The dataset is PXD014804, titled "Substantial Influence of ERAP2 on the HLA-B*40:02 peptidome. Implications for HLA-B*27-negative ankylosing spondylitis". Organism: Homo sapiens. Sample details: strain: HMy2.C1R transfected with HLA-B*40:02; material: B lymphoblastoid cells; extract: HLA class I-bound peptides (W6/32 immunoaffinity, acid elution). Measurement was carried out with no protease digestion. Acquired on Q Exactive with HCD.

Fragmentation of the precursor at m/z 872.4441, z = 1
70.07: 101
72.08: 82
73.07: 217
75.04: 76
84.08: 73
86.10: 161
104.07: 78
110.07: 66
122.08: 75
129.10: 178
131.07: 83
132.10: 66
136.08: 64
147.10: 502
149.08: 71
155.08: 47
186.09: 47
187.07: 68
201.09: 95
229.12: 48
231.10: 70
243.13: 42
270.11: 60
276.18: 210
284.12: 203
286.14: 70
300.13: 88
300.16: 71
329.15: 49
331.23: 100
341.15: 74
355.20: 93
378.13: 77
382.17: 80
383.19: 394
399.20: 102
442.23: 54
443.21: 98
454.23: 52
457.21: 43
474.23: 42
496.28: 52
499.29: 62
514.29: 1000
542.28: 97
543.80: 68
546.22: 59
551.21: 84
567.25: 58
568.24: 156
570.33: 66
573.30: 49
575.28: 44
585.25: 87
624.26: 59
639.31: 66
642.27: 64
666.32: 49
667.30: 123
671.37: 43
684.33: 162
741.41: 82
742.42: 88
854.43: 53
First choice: GEVNGQVGL (confidence 0.99)
Precursor error: -3.6 ppm
Cleavages seen: 5 of 8
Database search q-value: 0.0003
Protein match: Intersectin-1 (ITSN1, Q15811)
Position in protein: 1195-1203
Measured neutral mass: 871.437 Da
Order not shown by the fragments: G1-E2, N4-G5, Q6-V7
What each peak is: 72.08 is imm. V, 86.10 is imm. L/I, 132.10 is y1, 187.07 is b2, 286.14 is b3, 382.17 is b4-H2O, 457.21 is b5, 567.25 is b6-H2O, 568.24 is b6-NH3, 666.32 is b7-H2O, 667.30 is b7-NH3, 684.33 is b7